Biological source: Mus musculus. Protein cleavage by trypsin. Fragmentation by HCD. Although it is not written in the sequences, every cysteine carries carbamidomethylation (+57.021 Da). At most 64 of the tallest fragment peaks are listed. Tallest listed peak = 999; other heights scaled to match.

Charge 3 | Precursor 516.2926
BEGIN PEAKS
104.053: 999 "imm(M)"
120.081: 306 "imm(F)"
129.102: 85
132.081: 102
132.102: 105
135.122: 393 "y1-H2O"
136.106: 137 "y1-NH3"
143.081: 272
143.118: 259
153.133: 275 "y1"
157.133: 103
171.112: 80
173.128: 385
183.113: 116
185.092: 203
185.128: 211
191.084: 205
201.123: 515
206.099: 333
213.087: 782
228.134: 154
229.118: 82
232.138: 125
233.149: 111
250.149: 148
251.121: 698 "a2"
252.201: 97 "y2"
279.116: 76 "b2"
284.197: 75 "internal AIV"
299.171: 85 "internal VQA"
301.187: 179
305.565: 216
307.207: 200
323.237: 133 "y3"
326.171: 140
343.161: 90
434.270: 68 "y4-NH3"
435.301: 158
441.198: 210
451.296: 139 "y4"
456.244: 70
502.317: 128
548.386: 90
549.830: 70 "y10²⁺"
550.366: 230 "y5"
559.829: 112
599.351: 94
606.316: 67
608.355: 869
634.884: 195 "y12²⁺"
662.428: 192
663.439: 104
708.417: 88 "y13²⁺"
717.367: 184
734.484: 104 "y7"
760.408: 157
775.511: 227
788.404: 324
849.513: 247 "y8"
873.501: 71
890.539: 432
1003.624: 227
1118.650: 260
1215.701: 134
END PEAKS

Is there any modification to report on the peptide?
Yes (a heavy SILAC label on K6 and a heavy SILAC label on K14).

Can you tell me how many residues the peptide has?
14 residues.

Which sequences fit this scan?
MFGIDK[Label:13C(6)]DAIVQAVK[Label:13C(6)] (high, 99%)

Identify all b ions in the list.
b2.

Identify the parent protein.
Transketolase (Tkt, P40142), residues 604 to 617.